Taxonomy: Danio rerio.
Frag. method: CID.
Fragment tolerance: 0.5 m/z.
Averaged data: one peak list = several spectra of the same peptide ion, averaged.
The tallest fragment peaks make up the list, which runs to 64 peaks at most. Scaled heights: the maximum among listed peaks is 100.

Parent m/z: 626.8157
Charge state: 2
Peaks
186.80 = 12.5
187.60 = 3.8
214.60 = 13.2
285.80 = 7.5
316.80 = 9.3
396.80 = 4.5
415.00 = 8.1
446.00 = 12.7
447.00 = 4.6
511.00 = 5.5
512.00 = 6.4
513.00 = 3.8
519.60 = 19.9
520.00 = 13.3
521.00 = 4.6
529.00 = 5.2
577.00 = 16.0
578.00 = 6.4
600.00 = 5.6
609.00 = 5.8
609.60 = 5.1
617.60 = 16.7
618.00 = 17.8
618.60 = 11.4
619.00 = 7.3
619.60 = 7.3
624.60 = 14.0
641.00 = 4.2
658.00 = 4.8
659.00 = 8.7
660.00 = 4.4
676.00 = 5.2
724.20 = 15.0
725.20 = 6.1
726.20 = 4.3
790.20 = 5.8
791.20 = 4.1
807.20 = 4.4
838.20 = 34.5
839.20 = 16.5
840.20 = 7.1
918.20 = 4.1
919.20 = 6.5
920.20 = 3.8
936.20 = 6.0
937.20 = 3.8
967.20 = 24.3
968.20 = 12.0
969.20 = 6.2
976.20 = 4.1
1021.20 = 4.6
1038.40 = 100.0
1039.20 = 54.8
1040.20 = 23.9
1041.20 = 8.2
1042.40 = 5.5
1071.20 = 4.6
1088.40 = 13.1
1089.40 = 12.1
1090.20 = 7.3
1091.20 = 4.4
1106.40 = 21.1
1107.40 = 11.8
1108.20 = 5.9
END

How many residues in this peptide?
Its length is 11 residues.

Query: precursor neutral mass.
1251.617 Da; that is (m/z − 1.00728) times 2.

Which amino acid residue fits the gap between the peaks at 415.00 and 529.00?
The residue mass of asparagine (N) is 114.04, which matches the gap of 114.00.

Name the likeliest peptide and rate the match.
TLAENFMEGLK
Probability correct: 99%

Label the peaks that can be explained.
y3	316.80
y4	446.00
y5	577.00
y6	724.20
y7	838.20
y8	967.20
y9	1038.40
y9^2	519.60
b3	285.80
b4	415.00
b5	529.00
b6	676.00
b7	807.20
b8	936.20
b10	1106.40
y9-NH3	1021.20
b5-H2O	511.00
b5-NH3	512.00
b6-H2O	658.00
b6-NH3	659.00
b7-NH3	790.20
b8-H2O	918.20
b8-NH3	919.20
b9-NH3	976.20
b10-H2O	1088.40
a2	186.80
precursor-H2O^2	617.60
y4 M+1	447.00
y5 M+1	578.00
b6-NH3 M+1	660.00
y6 M+1	725.20
y7 M+1	839.20
b8-NH3 M+1	920.20
b8 M+1	937.20
y8 M+1	968.20
b10 M+1	1107.40

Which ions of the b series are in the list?
b3, b4, b5, b6, b7, b8 and b10.

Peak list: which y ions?
y3, y4, y5, y6, y7, y8 and y9.

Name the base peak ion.
m/z 1038.40 is assigned as y9, that is, the last 9 residues (AENFMEGLK), charge 1+.

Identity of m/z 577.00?
The signal at m/z 577.00 corresponds to y5, namely the last 5 residues (MEGLK), charge 1+.